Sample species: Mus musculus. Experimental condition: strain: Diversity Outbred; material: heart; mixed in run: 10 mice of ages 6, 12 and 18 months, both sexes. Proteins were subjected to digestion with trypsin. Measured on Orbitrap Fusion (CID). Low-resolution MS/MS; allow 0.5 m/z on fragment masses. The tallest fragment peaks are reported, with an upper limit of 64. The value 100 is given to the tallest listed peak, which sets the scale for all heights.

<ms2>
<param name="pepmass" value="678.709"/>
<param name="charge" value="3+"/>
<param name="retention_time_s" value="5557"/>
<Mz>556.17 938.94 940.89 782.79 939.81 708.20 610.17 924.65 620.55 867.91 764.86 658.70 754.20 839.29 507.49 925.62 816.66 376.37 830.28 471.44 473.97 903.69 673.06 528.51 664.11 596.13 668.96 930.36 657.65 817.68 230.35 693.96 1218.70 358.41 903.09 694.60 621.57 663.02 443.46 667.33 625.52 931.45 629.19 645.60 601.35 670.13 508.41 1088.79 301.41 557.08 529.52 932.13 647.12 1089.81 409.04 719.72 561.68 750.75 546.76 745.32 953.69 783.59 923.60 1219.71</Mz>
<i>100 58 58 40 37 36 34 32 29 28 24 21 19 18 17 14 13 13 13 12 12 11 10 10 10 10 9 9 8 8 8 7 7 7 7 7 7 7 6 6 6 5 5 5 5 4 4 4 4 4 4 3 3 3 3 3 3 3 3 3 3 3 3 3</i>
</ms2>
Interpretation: no confident match
Neutral mass: 2033.105 Da